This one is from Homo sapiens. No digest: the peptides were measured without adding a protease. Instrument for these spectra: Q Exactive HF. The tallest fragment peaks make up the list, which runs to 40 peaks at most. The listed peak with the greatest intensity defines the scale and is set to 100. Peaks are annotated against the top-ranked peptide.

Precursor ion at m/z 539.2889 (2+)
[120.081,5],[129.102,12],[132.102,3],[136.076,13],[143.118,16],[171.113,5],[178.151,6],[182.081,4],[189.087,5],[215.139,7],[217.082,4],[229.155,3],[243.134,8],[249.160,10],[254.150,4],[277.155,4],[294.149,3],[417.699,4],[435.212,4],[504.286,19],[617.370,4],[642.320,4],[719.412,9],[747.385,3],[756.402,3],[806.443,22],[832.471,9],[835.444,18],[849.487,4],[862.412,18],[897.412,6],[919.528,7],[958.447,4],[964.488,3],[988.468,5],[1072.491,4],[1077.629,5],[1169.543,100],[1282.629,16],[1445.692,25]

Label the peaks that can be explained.
294.149 (y2); 504.286 (y4); 617.370 (y5); 835.444 (y7); 964.488 (y8); 243.134 (b2); 215.139 (a2)

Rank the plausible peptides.
LESMIPIKM[+15.9949]
Confidence in the match: 99%
Runners-up: nothing close

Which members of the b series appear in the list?
b2.